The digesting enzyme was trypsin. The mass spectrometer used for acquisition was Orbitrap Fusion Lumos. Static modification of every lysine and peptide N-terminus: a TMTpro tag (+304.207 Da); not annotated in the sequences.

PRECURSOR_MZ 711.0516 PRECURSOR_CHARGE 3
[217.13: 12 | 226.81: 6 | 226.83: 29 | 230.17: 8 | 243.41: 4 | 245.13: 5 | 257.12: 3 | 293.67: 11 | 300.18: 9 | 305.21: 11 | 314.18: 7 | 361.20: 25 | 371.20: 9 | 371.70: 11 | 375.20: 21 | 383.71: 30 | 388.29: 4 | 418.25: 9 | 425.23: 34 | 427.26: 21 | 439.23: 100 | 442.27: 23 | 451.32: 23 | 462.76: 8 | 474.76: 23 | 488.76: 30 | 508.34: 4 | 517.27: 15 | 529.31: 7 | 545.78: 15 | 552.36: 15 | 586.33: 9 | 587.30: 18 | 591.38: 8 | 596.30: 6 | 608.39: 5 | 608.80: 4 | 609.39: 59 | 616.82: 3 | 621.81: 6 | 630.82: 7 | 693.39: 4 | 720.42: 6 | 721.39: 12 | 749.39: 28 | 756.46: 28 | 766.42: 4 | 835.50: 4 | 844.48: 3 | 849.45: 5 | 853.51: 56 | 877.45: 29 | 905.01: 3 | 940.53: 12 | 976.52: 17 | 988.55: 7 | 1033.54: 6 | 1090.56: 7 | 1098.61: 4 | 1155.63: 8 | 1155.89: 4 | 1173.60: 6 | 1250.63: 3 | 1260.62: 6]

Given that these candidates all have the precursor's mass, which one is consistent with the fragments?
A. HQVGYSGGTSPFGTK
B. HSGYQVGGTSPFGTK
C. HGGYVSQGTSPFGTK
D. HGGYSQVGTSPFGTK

Which one? B, HSGYQVGGTSPFGTK.

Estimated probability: 0.99
What each peak is:
internal-PF-CO 217.13
internal-PF 245.13
b3++ 293.67
tag ion 305.21
b4++ 375.20
y5-H2O++ 418.25
y5++ 427.26
b5++ 439.23
b1 442.27
y1 451.32
b6++ 488.76
b7++ 517.27
b2 529.31
b8++ 545.78
y2 552.36
b3 586.33
b9-H2O++ 587.30
y3-H2O 591.38
b9++ 596.30
y3 609.39
b10-H2O++ 630.82
a4 721.39
b4 749.39
y4 756.46
y5-H2O 835.50
a5 849.45
y5 853.51
b5 877.45
y6 940.53
b6 976.52
b7 1033.54
b8 1090.56
y8 1098.61
y9 1155.63
b9-H2O 1173.60
b10-H2O 1260.62